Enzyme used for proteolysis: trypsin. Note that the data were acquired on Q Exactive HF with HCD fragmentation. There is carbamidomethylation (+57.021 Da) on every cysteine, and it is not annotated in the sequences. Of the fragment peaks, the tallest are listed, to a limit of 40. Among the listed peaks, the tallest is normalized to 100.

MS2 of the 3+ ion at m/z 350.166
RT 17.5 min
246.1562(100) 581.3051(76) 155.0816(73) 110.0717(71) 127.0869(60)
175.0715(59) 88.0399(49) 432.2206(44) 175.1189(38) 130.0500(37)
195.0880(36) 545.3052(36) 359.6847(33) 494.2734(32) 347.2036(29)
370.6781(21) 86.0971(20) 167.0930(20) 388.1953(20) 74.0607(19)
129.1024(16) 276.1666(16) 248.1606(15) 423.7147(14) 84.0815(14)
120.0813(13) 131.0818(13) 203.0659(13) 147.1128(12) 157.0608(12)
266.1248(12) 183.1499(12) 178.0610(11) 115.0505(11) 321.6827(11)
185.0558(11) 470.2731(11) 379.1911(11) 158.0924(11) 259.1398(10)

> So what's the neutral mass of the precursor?
1047.476 Da = 3 × (m/z − 1.00728).

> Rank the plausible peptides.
{"DSAGHSFATR": "99%"}

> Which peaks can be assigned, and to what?
y5 at 581.3051, H immonium at 110.0717, a2 at 175.0715, a1 at 88.0399, y1 at 175.1189, int GH at 195.0880, y6²⁺ at 359.6847, y4 at 494.2734, y3 at 347.2036, int GH-CO at 167.0930, y7²⁺ at 388.1953, T immonium at 74.0607, y2 at 276.1666, y8²⁺ at 423.7147, F immonium at 120.0813, b2 at 203.0659, int AGH at 266.1248, b2-H2O at 185.0558, y7-H2O²⁺ at 379.1911, y1-NH3 at 158.0924, y2-NH3 at 259.1398

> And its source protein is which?
Small ribosomal subunit protein eS4 (rps-4, Q9N3X2, Caenorhabditis elegans), residues 211 to 220.

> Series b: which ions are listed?
b2.

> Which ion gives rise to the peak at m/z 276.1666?
mz=276.1666; ion=y2; description=the last 2 residues (TR), charge 1+